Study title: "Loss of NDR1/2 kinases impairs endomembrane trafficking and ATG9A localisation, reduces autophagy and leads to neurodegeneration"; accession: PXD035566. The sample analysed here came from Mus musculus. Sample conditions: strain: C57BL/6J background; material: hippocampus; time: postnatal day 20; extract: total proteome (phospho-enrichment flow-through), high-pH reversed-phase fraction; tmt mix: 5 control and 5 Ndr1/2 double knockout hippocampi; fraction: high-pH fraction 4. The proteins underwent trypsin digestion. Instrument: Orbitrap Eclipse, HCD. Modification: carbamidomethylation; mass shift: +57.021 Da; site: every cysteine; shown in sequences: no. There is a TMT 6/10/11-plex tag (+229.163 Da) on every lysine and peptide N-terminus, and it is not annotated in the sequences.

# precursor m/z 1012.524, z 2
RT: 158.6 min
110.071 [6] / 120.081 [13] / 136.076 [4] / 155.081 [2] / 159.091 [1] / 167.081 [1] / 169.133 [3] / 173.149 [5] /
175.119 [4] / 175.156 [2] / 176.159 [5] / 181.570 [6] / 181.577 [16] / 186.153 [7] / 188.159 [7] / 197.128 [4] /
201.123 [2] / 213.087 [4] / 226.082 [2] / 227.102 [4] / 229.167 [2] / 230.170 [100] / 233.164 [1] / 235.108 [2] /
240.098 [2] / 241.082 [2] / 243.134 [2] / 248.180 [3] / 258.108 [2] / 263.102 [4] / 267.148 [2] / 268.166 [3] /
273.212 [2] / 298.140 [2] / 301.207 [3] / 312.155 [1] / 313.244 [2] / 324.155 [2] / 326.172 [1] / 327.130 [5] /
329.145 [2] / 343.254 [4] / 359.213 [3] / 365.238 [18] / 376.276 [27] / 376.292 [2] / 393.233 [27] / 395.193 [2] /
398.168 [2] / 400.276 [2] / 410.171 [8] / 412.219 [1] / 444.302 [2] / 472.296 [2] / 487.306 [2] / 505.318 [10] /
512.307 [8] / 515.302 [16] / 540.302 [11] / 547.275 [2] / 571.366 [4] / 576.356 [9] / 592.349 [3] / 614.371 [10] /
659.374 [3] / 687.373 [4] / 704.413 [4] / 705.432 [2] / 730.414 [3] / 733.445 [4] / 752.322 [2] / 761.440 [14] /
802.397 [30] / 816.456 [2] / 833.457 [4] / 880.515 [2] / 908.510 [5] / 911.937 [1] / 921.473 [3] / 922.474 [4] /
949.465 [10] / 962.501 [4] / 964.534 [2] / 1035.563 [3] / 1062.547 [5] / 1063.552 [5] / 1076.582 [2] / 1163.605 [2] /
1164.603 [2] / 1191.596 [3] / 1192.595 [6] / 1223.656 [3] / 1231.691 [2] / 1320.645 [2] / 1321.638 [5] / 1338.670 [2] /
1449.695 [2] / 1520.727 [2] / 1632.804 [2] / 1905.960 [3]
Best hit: YFFDFLEEQAEK 0.99
Mods: only the fixed ones; Calculated mass: 2023.0344 Da; Protein's organism: Mus musculus
Peak annotations:
376.276	y1
505.318	y2
576.356	y3
704.413	y4
833.457	y5
962.501	y6
393.233	b1
540.302	b2
687.373	b3
802.397	b4
949.465	b5
1062.547	b6
1191.596	b7
1320.645	b8
487.306	y2-H2O
365.238	a1
512.307	a2
659.374	a3
921.473	a5
1163.605	a7
329.145	int. EQA
410.171	int. FFD
120.081	F immonium
136.076	Y immonium
230.170	intact tag
1063.552	b6 isotope
1164.603	a7 isotope